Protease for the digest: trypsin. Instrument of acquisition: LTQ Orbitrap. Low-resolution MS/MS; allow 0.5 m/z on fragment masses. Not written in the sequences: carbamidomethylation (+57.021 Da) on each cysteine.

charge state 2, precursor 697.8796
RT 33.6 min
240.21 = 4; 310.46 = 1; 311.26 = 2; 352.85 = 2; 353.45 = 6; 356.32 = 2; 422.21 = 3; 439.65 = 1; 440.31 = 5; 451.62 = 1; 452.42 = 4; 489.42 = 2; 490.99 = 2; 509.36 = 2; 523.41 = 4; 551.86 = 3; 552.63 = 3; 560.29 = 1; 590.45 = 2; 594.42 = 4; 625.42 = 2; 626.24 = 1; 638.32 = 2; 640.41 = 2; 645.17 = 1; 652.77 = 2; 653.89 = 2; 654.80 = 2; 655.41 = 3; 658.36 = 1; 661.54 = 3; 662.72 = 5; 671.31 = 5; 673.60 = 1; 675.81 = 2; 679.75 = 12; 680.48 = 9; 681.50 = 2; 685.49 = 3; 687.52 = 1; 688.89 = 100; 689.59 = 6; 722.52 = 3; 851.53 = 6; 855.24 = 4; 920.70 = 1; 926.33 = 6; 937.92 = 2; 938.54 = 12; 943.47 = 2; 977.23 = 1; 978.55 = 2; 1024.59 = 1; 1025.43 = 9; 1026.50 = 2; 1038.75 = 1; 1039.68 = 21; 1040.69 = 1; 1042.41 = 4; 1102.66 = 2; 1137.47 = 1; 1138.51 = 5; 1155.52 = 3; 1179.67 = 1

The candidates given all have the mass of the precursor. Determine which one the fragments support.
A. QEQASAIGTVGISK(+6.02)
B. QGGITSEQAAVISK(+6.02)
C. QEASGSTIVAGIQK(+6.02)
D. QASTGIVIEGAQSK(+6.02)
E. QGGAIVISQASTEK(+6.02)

Option B: QGGITSEQAAVISK(+6.02). Per candidate, the matched b and y ions number 8 for A, 14 for B, 4 for C, 4 for D and 0 for E.

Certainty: 0.99
Matched peaks:
y2 240.21
b4 356.32
b5-NH3 440.31
y4 452.42
y5 523.41
y6 594.42
b7-H2O 655.41
parent-H2O++ 688.89
y7 722.52
y8 851.53
y9 938.54
b10 943.47
b11-NH3 1025.43
b11-NH3 iso1 1026.50
y10 1039.68
y10 iso1 1040.69
b11 1042.41
b12-NH3 1138.51
b12 1155.52